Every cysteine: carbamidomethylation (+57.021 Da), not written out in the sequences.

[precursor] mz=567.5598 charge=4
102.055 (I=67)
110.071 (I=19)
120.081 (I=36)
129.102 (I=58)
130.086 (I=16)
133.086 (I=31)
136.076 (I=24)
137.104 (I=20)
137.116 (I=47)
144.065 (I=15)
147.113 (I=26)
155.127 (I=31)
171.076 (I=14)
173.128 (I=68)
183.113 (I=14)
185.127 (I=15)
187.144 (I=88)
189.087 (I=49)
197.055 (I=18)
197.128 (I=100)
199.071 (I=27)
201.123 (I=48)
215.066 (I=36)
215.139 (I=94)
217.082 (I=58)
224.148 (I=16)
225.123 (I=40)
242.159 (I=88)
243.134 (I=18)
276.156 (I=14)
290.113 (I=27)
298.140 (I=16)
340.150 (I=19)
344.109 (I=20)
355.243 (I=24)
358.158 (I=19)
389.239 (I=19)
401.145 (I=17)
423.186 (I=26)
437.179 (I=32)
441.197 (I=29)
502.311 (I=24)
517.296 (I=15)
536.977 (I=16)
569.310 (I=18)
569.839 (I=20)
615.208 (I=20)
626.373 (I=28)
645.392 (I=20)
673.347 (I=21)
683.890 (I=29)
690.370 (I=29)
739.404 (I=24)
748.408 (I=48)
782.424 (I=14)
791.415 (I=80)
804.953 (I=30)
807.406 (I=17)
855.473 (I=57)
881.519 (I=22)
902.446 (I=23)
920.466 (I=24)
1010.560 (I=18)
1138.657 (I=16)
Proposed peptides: {"ELDTVTLEDIKEHVKQLEK": "99%"}
Modified residues: none; Chemical formula: C99H167N25O35; Calculated monoisotopic mass: 2266.2056 Da; Explained intensity: 38%; Measured neutral mass: 2266.210 Da; Residues the ladder does not order: E1-L2, T4-V5, H13-V14
What each peak is: 215.139 -> a2, 102.055 -> a1, 129.102 -> y1-H2O, 855.473 -> y14²⁺, 748.408 -> y12²⁺, 225.123 -> b2-H2O, 804.953 -> y13²⁺, 683.890 -> y11²⁺, 441.197 -> b4-H2O, 626.373 -> y10²⁺, 147.113 -> y1, 739.404 -> y12-H2O²⁺, 881.519 -> y7, 645.392 -> y5, 569.839 -> y9²⁺, 358.158 -> b3, 110.071 -> imm(H), 340.150 -> b3-H2O, 389.239 -> y3, 1010.560 -> y8, 243.134 -> b2, 1138.657 -> y9, 130.086 -> y1-NH3, 536.977 -> y13³⁺, 517.296 -> y4, 276.156 -> y2

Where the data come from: Sample origin: Homo sapiens. Conditions of this sample: material: breast tumour tissue (FFPE) spiked with super-SILAC mix. Protease: trypsin. The fragmentation method was HCD.